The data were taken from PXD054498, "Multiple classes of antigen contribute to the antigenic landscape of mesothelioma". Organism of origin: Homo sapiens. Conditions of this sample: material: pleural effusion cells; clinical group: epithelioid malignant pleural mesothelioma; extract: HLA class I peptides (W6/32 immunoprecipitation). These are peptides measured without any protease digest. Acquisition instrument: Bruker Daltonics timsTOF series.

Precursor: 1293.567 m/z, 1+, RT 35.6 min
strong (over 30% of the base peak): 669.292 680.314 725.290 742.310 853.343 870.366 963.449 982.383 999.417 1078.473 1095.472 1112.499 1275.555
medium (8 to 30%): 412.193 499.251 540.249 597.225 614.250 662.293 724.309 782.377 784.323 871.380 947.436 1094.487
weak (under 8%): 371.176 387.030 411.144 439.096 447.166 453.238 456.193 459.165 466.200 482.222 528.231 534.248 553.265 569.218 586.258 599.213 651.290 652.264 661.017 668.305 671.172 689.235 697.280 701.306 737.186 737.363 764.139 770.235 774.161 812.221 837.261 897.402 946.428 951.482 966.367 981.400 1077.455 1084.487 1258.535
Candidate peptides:
#1 QSDPWQQELY [firm, 99%]
Mods: none | Bond coverage: 7 of 9 | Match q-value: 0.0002 | Protein match: Very long-chain specific acyl-CoA dehydrogenase, mitochondrial (ACADVL, P49748) | Residues: 622-631 | Organism: Homo sapiens
Fragment annotation: {"680.314": "y5", "963.449": "y7", "1078.473": "y8", "614.250": "b5", "742.310": "b6", "870.366": "b7", "999.417": "b8", "1112.499": "b9", "534.248": "y4-H2O", "946.428": "y7-NH3", "597.225": "b5-NH3", "725.290": "b6-NH3", "853.343": "b7-NH3", "981.400": "b8-H2O", "982.383": "b8-NH3", "1094.487": "b9-H2O", "1095.472": "b9-NH3", "586.258": "a5", "1084.487": "a9", "1275.555": "prec-H2O", "412.193": "internal-PWQ", "499.251": "internal-QQEL", "540.249": "internal-PWQQ", "669.292": "internal-PWQQE", "782.377": "internal-PWQQEL", "871.380": "b7 isotope"}